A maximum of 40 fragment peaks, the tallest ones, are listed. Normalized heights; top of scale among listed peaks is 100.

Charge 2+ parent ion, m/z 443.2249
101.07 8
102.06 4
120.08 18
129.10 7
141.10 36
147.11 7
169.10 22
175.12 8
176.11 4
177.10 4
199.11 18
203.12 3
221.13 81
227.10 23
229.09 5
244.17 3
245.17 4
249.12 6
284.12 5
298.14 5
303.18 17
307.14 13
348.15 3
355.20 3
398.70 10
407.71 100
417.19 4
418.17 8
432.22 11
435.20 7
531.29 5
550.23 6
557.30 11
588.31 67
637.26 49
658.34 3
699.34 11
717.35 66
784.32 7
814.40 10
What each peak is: 407.71 (y7²⁺); 588.31 (y5); 717.35 (y6); 141.10 (a2); 227.10 (int PE); 169.10 (b2); 199.11 (int PE-CO); 303.18 (y2); 432.22 (y3); 699.34 (y6-H2O); 814.40 (y7); 398.70 (y7-H2O²⁺); 175.12 (y1); 101.07 (immonium Q); 531.29 (y4); 284.12 (int PEG); 298.14 (b3); 102.06 (immonium E)
Ranking:
1) APEGVEQR: very high, 99%
Modifications: none; Monoisotopic mass: 884.4352 Da; Mass error: +0.1 ppm; Cleavages seen: 7 of 7; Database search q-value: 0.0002; Neutral mass: 884.435 Da; Order not shown by the fragments: none
Probably co-isolated: TFSDQC(+57.02)K/2 at m/z 443.19, with 147.11 (y1); 249.12 (b2); 307.14 (y2); 435.20 (y3); 550.23 (y4); 637.26 (y5); 784.32 (y6)

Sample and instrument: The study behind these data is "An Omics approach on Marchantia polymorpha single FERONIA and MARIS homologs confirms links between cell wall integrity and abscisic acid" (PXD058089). This sample is of Marchantia polymorpha origin. The protease here was trypsin. The measurements used Q Exactive Plus as the mass spectrometer and HCD for fragmentation.